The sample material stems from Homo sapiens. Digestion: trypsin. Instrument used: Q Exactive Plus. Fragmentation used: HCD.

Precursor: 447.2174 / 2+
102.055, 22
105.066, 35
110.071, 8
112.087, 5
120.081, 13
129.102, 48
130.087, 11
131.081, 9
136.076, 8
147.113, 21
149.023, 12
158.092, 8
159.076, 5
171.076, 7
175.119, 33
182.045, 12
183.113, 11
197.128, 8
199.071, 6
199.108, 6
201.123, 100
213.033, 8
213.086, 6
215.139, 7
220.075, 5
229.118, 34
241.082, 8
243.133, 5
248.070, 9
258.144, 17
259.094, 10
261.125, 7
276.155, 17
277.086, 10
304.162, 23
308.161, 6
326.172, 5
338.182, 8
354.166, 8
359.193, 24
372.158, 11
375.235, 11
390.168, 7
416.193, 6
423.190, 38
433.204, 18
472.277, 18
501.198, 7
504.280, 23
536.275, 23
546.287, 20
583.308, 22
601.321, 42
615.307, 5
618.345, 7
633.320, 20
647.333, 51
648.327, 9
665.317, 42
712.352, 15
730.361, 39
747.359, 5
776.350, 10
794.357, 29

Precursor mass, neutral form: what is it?
892.420 Da, from (m/z − 1.00728) × 2.

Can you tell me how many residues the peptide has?
Residues: 7.

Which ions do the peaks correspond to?
ion	m/z
y1	147.113
y2	276.155
y3	423.190
y4	536.275
y5	665.317
y6	794.357
b2	229.118
y1-H2O	129.102
y1-NH3	130.087
y2-H2O	258.144
y3-CH4SO	359.193
y4-CH4SO	472.277
y5-CH4SO	601.321
y6-CH4SO	730.361
y6-H2O	776.350
a2	201.123
internal EIM[Oxidation]-H2O	372.158
internal EIM[Oxidation]	390.168
imm(E)	102.055

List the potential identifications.
1. VEEIM[Oxidation]EK (0.99)

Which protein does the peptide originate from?
Protein phosphatase 1B (PPM1B, O75688), residues 320 to 326.

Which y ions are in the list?
y1, y2, y3, y4, y5 and y6.

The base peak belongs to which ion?
Identity of m/z 201.123: a2 - the first 2 residues (VE), charge 1+, minus CO.

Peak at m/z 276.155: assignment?
The signal at m/z 276.155 corresponds to y2, namely the last 2 residues (EK), charge 1+.